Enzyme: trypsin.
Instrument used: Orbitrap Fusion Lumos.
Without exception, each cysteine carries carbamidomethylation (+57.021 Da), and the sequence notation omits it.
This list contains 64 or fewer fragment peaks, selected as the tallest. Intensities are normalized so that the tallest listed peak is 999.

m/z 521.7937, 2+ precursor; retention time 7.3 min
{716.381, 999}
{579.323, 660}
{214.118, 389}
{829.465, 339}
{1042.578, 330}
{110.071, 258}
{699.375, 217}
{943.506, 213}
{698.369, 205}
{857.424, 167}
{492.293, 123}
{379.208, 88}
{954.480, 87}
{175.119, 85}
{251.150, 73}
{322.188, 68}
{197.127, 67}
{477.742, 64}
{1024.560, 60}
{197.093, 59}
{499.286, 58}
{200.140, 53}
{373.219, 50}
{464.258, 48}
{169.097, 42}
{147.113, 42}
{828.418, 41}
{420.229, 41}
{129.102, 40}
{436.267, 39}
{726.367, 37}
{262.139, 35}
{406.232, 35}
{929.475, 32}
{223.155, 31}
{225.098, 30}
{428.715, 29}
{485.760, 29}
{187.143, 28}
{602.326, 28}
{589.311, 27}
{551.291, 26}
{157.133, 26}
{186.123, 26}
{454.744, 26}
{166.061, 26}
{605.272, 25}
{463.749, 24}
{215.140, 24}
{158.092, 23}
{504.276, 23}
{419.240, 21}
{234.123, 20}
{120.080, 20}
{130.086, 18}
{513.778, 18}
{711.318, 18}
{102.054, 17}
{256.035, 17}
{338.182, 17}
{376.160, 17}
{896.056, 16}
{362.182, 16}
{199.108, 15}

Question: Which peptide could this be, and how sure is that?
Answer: VNIHSIGFR, 99%

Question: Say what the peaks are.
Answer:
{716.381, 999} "y6"
{579.323, 660} "y5"
{214.118, 389} "b2"
{829.465, 339} "y7"
{1042.578, 330} "p"
{110.071, 258} "imm. H"
{699.375, 217} "unknown"
{943.506, 213} "y8"
{698.369, 205} "y6-H2O"
{857.424, 167} "unknown"
{492.293, 123} "y4"
{379.208, 88} "y3"
{954.480, 87} "unknown"
{175.119, 85} "y1"
{251.150, 73} "internal IH"
{322.188, 68} "y2"
{197.127, 67} "unknown"
{477.742, 64} "unknown"
{1024.560, 60} "unknown"
{197.093, 59} "b2-NH3"
{499.286, 58} "unknown"
{200.140, 53} "unknown"
{373.219, 50} "unknown"
{464.258, 48} "b4"
{169.097, 42} "unknown"
{147.113, 42} "unknown"
{828.418, 41} "unknown"
{420.229, 41} "unknown"
{129.102, 40} "unknown"
{436.267, 39} "a4"
{726.367, 37} "unknown"
{262.139, 35} "unknown"
{406.232, 35} "y7-H2O++"
{929.475, 32} "unknown"
{223.155, 31} "internal IH-CO"
{225.098, 30} "internal HS"
{428.715, 29} "unknown"
{485.760, 29} "unknown"
{187.143, 28} "unknown"
{602.326, 28} "unknown"
{589.311, 27} "unknown"
{551.291, 26} "b5"
{157.133, 26} "unknown"
{186.123, 26} "a2"
{454.744, 26} "unknown"
{166.061, 26} "unknown"
{605.272, 25} "unknown"
{463.749, 24} "y8-NH3++"
{215.140, 24} "unknown"
{158.092, 23} "y1-NH3"
{504.276, 23} "unknown"
{419.240, 21} "unknown"
{234.123, 20} "unknown"
{120.080, 20} "imm. F"
{130.086, 18} "unknown"
{513.778, 18} "unknown"
{711.318, 18} "unknown"
{102.054, 17} "unknown"
{256.035, 17} "unknown"
{338.182, 17} "internal IHS"
{376.160, 17} "unknown"
{896.056, 16} "unknown"
{362.182, 16} "y3-NH3"
{199.108, 15} "unknown"

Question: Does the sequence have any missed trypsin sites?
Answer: No site was missed.

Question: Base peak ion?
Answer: You are looking at y6 at m/z 716.381, which corresponds to the last 6 residues (HSIGFR), charge 1+.

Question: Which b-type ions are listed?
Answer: b2, b4 and b5.

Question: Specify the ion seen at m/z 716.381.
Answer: m/z: 716.381 | Ion: y6 | Description: the last 6 residues (HSIGFR), charge 1+